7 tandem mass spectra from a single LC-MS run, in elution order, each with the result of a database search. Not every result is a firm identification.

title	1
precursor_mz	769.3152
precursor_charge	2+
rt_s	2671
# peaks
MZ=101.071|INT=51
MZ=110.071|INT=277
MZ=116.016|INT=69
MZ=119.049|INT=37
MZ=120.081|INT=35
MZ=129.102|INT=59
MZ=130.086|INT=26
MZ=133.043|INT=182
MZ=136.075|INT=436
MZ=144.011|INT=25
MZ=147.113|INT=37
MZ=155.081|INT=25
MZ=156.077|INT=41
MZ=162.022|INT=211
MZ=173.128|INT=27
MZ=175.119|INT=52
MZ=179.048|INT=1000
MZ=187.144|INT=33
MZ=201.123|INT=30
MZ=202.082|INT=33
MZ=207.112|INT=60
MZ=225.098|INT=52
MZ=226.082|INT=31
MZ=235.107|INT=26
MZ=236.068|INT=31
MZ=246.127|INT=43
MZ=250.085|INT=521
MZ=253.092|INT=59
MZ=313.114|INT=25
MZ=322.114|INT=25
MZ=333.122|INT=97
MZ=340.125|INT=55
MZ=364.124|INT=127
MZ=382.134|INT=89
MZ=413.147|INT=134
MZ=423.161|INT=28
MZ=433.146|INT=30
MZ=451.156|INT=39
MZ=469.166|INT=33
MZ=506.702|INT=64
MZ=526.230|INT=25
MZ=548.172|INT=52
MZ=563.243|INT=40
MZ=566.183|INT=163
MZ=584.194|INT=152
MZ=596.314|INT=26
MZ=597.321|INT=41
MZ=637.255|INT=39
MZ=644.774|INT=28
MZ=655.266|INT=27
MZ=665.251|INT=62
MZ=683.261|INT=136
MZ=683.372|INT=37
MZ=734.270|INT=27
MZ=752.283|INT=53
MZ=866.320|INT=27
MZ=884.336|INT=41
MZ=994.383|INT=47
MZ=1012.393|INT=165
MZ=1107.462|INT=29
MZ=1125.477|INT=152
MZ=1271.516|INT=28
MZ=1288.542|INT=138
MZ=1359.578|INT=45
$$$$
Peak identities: {"y1": 179.048, "y2": 250.085, "y3": 413.147, "y4": 526.230, "b3": 382.134, "b4": 469.166, "b5": 584.194, "b6": 683.261, "b8": 884.336, "b9": 1012.393, "b9^2+": 506.702, "b10": 1125.477, "b10^2+": 563.243, "b11": 1288.542, "b11^2+": 644.774, "b12": 1359.578, "b3-18": 364.124, "b4-18": 451.156, "b5-18": 566.183, "b6-18": 665.251, "b7-18": 752.283, "b8-18": 866.320, "b9-18": 994.383, "b10-18": 1107.462, "b11-17": 1271.516, "a6": 655.266, "SN internal": 202.082, "YA-28 internal": 207.112, "HS internal": 225.098, "YA internal": 235.107, "DH internal": 253.092, "DHS-18 internal": 322.114, "DHS internal": 340.125, "imm. Q": 101.071, "imm. H": 110.071, "imm. C(cam)": 133.043, "imm. Y": 136.075}
Peptide candidates:
1. EDHSDVSNQLYAC(cam) (prob. 0.99)
Neutral mass: 1536.616 Da

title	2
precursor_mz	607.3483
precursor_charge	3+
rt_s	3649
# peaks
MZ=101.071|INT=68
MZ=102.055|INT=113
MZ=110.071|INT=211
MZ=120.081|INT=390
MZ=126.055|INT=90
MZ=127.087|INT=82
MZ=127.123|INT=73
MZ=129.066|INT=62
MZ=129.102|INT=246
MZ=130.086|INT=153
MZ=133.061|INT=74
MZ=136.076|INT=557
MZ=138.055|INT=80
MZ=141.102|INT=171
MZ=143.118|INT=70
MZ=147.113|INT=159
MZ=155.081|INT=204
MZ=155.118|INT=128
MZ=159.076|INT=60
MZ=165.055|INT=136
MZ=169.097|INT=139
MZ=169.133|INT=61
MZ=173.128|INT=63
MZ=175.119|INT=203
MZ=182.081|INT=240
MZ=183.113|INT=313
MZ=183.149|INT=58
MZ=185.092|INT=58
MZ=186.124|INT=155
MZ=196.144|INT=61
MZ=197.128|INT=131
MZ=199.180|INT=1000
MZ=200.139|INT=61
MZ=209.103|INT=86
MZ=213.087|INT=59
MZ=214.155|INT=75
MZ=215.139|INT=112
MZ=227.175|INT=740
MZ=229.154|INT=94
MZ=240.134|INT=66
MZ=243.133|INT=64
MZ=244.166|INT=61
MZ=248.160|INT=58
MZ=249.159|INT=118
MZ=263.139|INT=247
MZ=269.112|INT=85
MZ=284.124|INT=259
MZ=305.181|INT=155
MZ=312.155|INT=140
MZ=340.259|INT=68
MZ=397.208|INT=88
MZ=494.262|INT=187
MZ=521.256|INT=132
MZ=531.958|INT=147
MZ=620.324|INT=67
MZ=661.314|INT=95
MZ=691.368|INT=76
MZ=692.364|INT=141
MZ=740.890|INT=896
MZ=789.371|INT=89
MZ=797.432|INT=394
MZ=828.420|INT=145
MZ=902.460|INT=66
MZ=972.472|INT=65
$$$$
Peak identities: {"y1": 147.113, "y2": 248.160, "y3": 305.181, "y5": 521.256, "y6": 620.324, "y7": 691.368, "y8": 828.420, "y13^2+": 692.364, "y14^2+": 740.890, "y14^3+": 494.262, "y15^2+": 797.432, "y15^3+": 531.958, "b2": 227.175, "b3": 340.259, "y1-18": 129.102, "y1-17": 130.086, "y4-17^2+": 209.103, "a2": 199.180, "PG-28 internal": 127.087, "PG internal": 155.081, "GT internal": 159.076, "EL-28 internal": 215.139, "EL internal": 243.133, "PGE internal": 284.124, "LPGE internal": 397.208, "imm. E": 102.055, "imm. H": 110.071}
Peptide candidates:
1. LILPGELAK(cam)HAVSEGTK (prob. 0.30)
2. LLLPGELAK(cam)HAVSEGTK (prob. 0.30)
3. LILPGE(cam)LAKHAVSEGTK (prob. 0.05)
Neutral mass: 1819.023 Da

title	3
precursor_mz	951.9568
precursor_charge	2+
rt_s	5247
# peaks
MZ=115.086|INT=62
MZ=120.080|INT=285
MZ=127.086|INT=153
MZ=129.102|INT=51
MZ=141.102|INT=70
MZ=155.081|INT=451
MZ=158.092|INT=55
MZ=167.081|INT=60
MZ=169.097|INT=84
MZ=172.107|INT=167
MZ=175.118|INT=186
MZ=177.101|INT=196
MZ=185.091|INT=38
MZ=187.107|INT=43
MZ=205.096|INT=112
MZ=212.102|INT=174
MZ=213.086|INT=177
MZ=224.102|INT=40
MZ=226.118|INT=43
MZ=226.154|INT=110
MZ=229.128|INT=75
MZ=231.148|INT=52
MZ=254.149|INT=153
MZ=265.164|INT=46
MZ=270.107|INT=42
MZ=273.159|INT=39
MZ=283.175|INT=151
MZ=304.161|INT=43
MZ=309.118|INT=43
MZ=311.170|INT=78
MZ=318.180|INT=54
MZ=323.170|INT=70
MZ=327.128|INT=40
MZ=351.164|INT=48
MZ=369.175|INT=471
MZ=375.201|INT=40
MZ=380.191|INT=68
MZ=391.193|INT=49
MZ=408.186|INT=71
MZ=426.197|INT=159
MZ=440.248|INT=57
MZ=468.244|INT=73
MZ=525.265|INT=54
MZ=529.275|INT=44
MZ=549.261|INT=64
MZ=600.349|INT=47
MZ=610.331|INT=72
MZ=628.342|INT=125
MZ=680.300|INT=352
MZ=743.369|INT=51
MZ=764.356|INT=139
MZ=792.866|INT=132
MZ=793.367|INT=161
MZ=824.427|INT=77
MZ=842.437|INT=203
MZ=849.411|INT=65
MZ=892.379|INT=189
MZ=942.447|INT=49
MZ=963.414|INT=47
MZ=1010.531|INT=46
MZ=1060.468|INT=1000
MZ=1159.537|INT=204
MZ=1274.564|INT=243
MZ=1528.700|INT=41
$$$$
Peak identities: {"y1": 175.118, "y2": 304.161, "y3": 391.193, "y5": 549.261, "y6": 680.300, "y8": 892.379, "y9": 963.414, "y10": 1060.468, "y11": 1159.537, "y12": 1274.564, "y15^2+": 764.356, "y16^2+": 792.866, "y17^2+": 849.411, "b2": 205.096, "b3": 318.180, "b4": 375.201, "b6": 529.275, "b7": 628.342, "b8": 743.369, "b9": 842.437, "b11": 1010.531, "y1-17": 158.092, "b7-18": 610.331, "b9-18": 824.427, "a2": 177.101, "a7": 600.349, "precursor-18^2+": 942.447, "GP-28 internal": 127.086, "PA-28 internal": 141.102, "GP internal": 155.081, "PA internal": 169.097, "PD-28 internal": 185.091, "GPG internal": 212.102, "PD internal": 213.086, "PGV internal": 254.149, "GPGV internal": 311.170, "PGVD internal": 369.175, "PGVDV internal": 468.244, "imm. F": 120.080, "y16^2+ isotope": 793.367}
Peptide candidates:
1. GFLGPGVDVPAPDMGTSER with an M+1 precursor (prob. 0.99)
Neutral mass: 1901.899 Da (M+1 peak)

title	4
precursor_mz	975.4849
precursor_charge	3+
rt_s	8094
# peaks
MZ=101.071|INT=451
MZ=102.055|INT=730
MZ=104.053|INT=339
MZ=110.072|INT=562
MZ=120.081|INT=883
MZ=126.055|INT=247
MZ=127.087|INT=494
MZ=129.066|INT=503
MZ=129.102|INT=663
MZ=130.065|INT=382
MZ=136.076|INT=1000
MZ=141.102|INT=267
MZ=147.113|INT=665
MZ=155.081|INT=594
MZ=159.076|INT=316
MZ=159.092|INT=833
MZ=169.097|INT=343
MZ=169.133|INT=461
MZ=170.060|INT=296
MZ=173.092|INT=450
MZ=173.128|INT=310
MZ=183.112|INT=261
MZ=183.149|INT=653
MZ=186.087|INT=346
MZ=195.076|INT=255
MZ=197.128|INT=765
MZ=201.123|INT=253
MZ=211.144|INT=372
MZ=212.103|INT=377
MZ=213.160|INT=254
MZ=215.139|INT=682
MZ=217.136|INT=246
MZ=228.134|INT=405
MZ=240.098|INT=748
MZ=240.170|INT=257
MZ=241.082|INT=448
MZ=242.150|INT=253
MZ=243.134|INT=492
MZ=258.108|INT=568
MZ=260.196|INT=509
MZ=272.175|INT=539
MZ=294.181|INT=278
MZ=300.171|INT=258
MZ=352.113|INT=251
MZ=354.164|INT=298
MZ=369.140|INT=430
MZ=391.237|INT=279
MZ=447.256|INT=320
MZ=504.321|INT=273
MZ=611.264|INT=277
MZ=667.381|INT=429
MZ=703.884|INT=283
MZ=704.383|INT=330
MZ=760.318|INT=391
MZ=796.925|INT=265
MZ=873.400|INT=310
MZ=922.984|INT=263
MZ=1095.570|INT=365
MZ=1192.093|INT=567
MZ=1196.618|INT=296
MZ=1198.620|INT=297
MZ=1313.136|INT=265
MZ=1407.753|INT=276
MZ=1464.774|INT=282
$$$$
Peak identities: {"y1": 147.113, "y2": 260.196, "y3": 391.237, "y4": 504.321, "y5": 667.381, "y9": 1095.570, "y10": 1196.618, "y12^2+": 703.884, "b2": 243.134, "b6": 760.318, "b7": 873.400, "y1-18": 129.102, "b3-18": 354.164, "b5-18": 611.264, "a1": 102.055, "a2": 215.139, "imm. Q": 101.071, "imm. M": 104.053, "imm. Y": 136.076, "y12^2+ isotope": 704.383}
Peptide candidates:
1. ELEQEMLNGQSAQGPLTAEEVYLMLK with an M+3 precursor (prob. 0.85)
Neutral mass: 2923.433 Da (M+3 peak)

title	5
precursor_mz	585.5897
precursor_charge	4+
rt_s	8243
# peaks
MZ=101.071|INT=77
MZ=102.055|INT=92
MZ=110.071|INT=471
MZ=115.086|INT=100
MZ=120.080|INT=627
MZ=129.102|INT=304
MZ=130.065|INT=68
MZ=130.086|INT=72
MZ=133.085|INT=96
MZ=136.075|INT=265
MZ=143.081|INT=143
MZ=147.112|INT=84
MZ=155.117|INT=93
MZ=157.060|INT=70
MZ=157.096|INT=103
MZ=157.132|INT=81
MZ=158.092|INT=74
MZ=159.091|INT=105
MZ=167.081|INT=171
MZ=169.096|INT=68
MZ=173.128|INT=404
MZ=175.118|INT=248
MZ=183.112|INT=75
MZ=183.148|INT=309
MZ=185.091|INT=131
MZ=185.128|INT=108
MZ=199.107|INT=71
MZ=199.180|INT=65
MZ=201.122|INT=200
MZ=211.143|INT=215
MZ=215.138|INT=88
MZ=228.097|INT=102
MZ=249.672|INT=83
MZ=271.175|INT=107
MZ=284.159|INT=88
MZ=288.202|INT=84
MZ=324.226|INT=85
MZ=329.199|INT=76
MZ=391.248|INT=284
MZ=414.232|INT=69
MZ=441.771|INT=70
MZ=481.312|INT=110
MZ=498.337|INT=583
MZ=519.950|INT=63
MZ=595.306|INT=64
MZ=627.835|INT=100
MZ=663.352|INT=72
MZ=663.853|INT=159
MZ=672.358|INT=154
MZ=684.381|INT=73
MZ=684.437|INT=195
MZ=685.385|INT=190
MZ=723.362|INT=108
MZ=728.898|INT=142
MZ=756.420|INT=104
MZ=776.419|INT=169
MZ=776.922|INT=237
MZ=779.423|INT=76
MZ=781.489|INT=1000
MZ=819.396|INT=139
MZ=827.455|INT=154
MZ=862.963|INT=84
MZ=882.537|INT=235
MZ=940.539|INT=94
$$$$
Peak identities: {"y1": 175.118, "y2": 288.202, "y4": 498.337, "y4^2+": 249.672, "y6": 684.437, "y7": 781.489, "y7^2+": 391.248, "y8": 882.537, "y8^2+": 441.771, "b2^2+": 129.102, "b6": 685.385, "b7": 756.420, "b8": 827.455, "b8^2+": 414.232, "b9": 940.539, "b14^2+": 672.358, "b15^2+": 728.898, "b16^2+": 779.423, "b16^3+": 519.950, "b21^3+": 684.381, "y1-17": 158.092, "y2-17": 271.175, "y4-17": 481.312, "b13-18^2+": 627.835, "b14-18^2+": 663.352, "AA-28 internal": 115.086, "AA internal": 143.081, "PS-28 internal": 157.096, "LA-28 internal": 157.132, "PS-18 internal": 167.081, "LS-28 internal": 173.128, "LS-18 internal": 183.112, "PI-28 internal": 183.148, "PS internal": 185.091, "LA internal": 185.128, "TP internal": 199.107, "LS internal": 201.122, "PI internal": 211.143, "IT internal": 215.138, "PSV internal": 284.159, "PII internal": 324.226, "imm. E": 102.055, "b14-18^2+ isotope": 663.853}
Peptide candidates:
1. KKEDLAAALSSASAITPSVPIIR with an M+1 precursor (prob. 0.99)
Neutral mass: 2338.330 Da (M+1 peak)

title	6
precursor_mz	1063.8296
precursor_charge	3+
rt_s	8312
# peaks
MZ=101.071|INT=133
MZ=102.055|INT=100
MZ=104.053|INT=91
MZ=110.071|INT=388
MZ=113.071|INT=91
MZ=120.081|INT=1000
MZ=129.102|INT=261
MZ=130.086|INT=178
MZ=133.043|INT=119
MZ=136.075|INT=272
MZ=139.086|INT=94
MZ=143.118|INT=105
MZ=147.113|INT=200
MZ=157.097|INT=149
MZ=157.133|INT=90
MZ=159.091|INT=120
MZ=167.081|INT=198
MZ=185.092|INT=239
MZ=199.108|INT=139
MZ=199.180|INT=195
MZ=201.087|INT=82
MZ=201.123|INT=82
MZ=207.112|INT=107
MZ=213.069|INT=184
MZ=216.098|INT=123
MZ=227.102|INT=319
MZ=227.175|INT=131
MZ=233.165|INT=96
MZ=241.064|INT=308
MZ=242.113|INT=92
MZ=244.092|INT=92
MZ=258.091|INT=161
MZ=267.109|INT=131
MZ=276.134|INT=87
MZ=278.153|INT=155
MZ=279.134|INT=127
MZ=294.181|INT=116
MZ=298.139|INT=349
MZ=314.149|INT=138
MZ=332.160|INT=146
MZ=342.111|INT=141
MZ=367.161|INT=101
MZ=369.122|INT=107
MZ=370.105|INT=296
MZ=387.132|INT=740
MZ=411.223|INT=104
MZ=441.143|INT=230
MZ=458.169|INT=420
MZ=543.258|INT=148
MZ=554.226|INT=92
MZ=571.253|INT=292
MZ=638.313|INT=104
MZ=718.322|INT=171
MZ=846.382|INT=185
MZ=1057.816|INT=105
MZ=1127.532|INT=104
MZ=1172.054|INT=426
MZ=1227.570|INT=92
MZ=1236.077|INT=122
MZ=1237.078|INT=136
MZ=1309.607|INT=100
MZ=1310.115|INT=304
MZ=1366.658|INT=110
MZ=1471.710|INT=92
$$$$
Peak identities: {"y1": 147.113, "y2": 278.153, "y21^2+": 1172.054, "y22^2+": 1236.077, "y23^2+": 1309.607, "b2": 258.091, "b3": 387.132, "b4": 458.169, "b5": 571.253, "b6": 718.322, "b7": 846.382, "y1-18": 129.102, "y1-17": 130.086, "y22-17^2+": 1227.570, "b3-18": 369.122, "a1": 133.043, "a5": 543.258, "precursor-17^3+": 1057.816, "PS-28 internal": 157.097, "PS-18 internal": 167.081, "PS internal": 185.092, "PE-28 internal": 199.108, "EA internal": 201.087, "SI internal": 201.123, "PE internal": 227.102, "HE internal": 267.109, "FQ internal": 276.134, "PEA internal": 298.139, "PSF-18 internal": 314.149, "PSF internal": 332.160, "PEAL internal": 411.223, "imm. Q": 101.071, "imm. E": 102.055, "imm. M": 104.053, "imm. H": 110.071, "imm. F": 120.081, "imm. Y": 136.075, "y23^2+ isotope": 1310.115}
Peptide candidates:
1. C(cam)PEALFQPSFLGMESTGIHETTYNSIMK with an M+1 precursor (prob. 0.90)
Neutral mass: 3188.467 Da (M+1 peak)

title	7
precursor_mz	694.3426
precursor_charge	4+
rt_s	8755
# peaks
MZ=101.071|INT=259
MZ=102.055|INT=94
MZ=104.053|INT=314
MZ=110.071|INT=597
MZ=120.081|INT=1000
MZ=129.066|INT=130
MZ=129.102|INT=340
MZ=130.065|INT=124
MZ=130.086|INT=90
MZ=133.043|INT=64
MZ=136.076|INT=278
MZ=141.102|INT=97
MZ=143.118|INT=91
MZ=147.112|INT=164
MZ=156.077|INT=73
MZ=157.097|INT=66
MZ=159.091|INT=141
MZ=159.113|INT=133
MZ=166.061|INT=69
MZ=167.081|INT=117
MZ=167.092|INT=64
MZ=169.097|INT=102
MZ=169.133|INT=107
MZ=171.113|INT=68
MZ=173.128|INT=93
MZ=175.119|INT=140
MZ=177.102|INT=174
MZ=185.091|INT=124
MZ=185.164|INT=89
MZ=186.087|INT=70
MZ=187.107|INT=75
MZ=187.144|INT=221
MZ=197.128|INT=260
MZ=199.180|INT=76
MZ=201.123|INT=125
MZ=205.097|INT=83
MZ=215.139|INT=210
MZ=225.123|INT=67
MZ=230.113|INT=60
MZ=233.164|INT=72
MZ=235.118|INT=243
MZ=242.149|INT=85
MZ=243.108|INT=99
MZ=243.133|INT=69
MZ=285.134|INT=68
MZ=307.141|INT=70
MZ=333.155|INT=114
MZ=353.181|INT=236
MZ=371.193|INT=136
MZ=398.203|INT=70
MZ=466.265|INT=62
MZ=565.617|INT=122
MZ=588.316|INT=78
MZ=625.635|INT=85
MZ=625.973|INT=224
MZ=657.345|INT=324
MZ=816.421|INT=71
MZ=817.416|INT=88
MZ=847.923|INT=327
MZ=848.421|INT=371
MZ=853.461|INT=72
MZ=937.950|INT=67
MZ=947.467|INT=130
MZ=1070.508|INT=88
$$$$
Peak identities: {"y1": 175.119, "y5": 657.345, "y8": 1070.508, "y14^2+": 847.923, "y14^3+": 565.617, "b2": 243.133, "b3": 371.193, "b7": 816.421, "b8": 947.467, "b2-18": 225.123, "b3-18": 353.181, "b4-18": 466.265, "a1": 102.055, "a2": 215.139, "PS-28 internal": 157.097, "SV-28 internal": 159.113, "PS-18 internal": 167.081, "SV-18 internal": 169.097, "FG-28 internal": 177.102, "PS internal": 185.091, "GQ internal": 186.087, "SV internal": 187.107, "FG internal": 205.097, "HP internal": 235.118, "IQ internal": 242.149, "NQ internal": 243.108, "FH internal": 285.134, "FGQ internal": 333.155, "PSVN internal": 398.203, "imm. Q": 101.071, "imm. M": 104.053, "imm. H": 110.071, "imm. F": 120.081, "y14^2+ isotope": 848.421}
Peptide candidates:
1. EIQIFGQMMPSVNQVEFHPHFTR with an M+2 precursor (prob. 0.90)
Neutral mass: 2773.341 Da (M+2 peak)

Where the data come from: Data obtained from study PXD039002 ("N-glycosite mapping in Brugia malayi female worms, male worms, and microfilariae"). The analysed material came from Brugia malayi. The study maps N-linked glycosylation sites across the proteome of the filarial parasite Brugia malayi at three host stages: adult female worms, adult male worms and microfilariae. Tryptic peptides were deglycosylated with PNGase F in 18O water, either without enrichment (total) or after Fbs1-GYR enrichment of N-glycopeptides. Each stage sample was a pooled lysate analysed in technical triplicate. Worm lysis in SDS/DTT, FASP trypsin digestion, optional Fbs1-GYR N-glycopeptide enrichment, PNGase F deglycosylation in 18O water; nanoLC C18 (Aurora 25 cm) 180 min gradient, Q Exactive, top-10 stepped-energy HCD, technical triplicates. Sample conditions: material: microfilariae; time: microfilariae; treatment: PNGase F deglycosylation in 18O water; extract: total tryptic peptides (no enrichment). enzyme=trypsin. Data were collected with HCD fragmentation on Q Exactive.